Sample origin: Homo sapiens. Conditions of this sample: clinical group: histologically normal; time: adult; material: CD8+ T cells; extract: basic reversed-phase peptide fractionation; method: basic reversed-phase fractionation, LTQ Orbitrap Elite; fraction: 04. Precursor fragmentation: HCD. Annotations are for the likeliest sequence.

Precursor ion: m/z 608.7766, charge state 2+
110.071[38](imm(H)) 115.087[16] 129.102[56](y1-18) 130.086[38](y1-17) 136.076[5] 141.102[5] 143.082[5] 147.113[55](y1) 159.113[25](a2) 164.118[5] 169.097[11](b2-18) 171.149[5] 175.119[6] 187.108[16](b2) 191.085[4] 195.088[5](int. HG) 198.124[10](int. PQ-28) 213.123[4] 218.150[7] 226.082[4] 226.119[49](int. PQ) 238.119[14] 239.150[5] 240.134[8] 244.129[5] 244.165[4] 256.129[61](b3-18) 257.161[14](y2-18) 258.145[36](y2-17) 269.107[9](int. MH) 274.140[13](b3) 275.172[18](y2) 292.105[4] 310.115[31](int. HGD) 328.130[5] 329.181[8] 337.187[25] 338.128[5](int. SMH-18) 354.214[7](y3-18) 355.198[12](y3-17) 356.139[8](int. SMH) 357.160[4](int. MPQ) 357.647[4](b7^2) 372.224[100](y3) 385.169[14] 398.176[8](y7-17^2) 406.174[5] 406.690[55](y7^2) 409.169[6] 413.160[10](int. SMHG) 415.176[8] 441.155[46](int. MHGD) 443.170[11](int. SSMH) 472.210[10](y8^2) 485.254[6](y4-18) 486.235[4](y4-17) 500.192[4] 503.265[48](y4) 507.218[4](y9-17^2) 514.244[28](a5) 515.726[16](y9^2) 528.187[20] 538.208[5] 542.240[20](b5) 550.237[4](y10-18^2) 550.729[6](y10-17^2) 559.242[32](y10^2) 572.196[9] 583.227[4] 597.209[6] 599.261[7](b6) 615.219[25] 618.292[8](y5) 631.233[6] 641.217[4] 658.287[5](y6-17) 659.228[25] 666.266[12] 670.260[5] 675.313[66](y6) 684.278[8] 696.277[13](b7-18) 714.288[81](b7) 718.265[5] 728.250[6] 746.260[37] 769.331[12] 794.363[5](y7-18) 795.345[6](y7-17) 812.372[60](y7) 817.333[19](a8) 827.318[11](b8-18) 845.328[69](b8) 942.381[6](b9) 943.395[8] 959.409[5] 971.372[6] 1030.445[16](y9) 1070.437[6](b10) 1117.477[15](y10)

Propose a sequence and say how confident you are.
  VSSMHGDMPQK (firm)

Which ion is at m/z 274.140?
mz=274.140; ion=b3; description=the first 3 residues (VSS), charge 1+

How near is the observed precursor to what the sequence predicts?
We calculate m/z 608.7761, so the error is +0.8 ppm.

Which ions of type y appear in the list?
y1, y2, y3, y4, y5, y6, y7, y8, y9 and y10.

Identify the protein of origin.
Eukaryotic initiation factor 4A-III (EIF4A3, P38919), residues 304 to 314.